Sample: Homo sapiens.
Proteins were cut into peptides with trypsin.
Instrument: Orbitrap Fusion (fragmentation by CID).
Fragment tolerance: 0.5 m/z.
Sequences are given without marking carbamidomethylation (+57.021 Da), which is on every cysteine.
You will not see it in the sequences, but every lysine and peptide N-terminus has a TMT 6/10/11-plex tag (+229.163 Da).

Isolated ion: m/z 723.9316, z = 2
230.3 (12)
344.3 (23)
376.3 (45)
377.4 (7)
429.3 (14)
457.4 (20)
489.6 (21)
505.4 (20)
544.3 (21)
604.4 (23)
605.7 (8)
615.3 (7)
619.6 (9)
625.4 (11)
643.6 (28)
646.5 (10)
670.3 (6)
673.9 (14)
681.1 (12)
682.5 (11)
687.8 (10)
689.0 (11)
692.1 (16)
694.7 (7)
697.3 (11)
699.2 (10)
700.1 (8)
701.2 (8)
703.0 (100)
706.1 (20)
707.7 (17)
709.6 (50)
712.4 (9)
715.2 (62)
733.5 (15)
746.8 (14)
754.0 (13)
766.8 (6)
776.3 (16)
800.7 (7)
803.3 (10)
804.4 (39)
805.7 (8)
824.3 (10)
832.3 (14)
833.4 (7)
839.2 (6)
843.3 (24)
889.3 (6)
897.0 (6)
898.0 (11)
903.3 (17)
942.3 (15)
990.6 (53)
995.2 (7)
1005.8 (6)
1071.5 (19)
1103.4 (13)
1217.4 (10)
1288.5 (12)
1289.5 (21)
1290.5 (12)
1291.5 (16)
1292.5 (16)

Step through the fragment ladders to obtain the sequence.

Precursor: m/z 723.9316; charge: 2+; neutral mass: 1445.849 Da.

Reading the y ions from the C-terminus, with water plus a proton (19.018) as the start:
y1 376.3: +357.3 = K(+229.16)
y2 505.4: +129.1 = E
y3 604.4: +99.0 = V
y4 733.5: +129.1 = E
y5 804.4: +70.9 = A
y6 903.3: +98.9 = V
y7 990.6: +87.3 = S
What is left from the last y ion to MH+: 456.3 = a mass that would fit A + R, or L/I + N, or Q + V, after taking off the terminal +229.16

b series from the N-terminal end, starting value H+ (1.007):
b1 344.3: +343.3 = N with the terminal +229.16
b2 457.4: +113.1 = L/I
b3 544.3: +86.9 = S
b4 643.6: +99.3 = V
b? 1071.5: +427.9 = a mass that would fit A + K(+229.16)
From the last b ion to the whole peptide (MH+ - H2O): 357.3 = K(+229.16)

NISVAEVEK is the matched peptide, and its calculated mass is 1445.850 Da. The ladders do not distinguish L from I.

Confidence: high, 99%
Peaks accounted for:
344.3 b1
376.3 y1
377.4 y1 iso1
429.3 a2
457.4 b2
505.4 y2
544.3 b3
604.4 y3
615.3 a4
625.4 b4-H2O
643.6 b4
715.2 precursor-H2O^2
733.5 y4
804.4 y5
903.3 y6
990.6 y7
1071.5 b8